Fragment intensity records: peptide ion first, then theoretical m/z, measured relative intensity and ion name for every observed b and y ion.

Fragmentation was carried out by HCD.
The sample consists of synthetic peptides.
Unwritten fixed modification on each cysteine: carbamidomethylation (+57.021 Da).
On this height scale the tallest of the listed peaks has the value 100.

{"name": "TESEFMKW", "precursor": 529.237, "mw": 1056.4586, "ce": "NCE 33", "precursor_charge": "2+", "peaks": [[205.097,87,"y1"],[231.098,100,"b2"],[318.130,20,"b3"],[333.192,73,"y2"],[447.172,6,"b4"],[464.233,22,"y3"],[611.301,35,"y4"],[740.344,12,"y5"],[827.376,90,"y6"],[956.418,13,"y7"]]}

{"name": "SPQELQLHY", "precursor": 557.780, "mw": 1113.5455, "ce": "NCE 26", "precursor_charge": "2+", "peaks": [[182.081,9,"y1"],[185.092,24,"b2"],[313.151,7,"b3"],[319.140,31,"y2"],[337.187,2,"y5^2"],[432.224,16,"y3"],[442.193,18,"b4"],[465.738,13,"y7^2"],[467.243,42,"b8^2"],[514.264,100,"y8^2"],[555.277,9,"b5"],[560.283,20,"y4"],[673.367,31,"y5"],[683.336,7,"b6"],[802.409,40,"y6"],[930.468,38,"y7"],[933.479,5,"b8"]]}

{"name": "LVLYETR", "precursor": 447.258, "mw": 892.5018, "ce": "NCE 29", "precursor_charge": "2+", "peaks": [[175.119,3,"y1"],[213.160,25,"b2"],[276.167,14,"y2"],[326.244,1,"b3"],[341.182,2,"y5^2"],[405.209,9,"y3"],[568.273,31,"y4"],[681.357,100,"y5"],[780.425,12,"y6"]]}

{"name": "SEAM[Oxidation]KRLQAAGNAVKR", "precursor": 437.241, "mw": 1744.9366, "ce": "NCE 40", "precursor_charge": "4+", "peaks": [[175.119,100,"y1"],[201.645,7,"y3^2"],[217.082,74,"b2"],[237.163,14,"y4^2"],[288.119,16,"b3"],[294.185,7,"y5^2"],[303.214,99,"y2"],[322.696,13,"y6^2"],[358.214,12,"y7^2"],[368.194,1,"b10^3"],[393.733,7,"y8^2"],[395.239,8,"y11^3"],[402.282,70,"y3"],[435.154,1,"b4"],[437.937,6,"y12^3"],[473.319,50,"y4"],[480.750,3,"b8^2"],[486.949,4,"y13^3"],[510.628,4,"y14^3"],[516.269,4,"b9^2"],[551.787,2,"b10^2"],[587.362,21,"y5"],[592.355,15,"y11^2"],[637.320,4,"b12^2"],[644.384,64,"y6"],[656.402,28,"y12^2"],[715.421,28,"y7"],[786.458,19,"y8"],[914.517,2,"y9"],[1027.601,2,"y10"]]}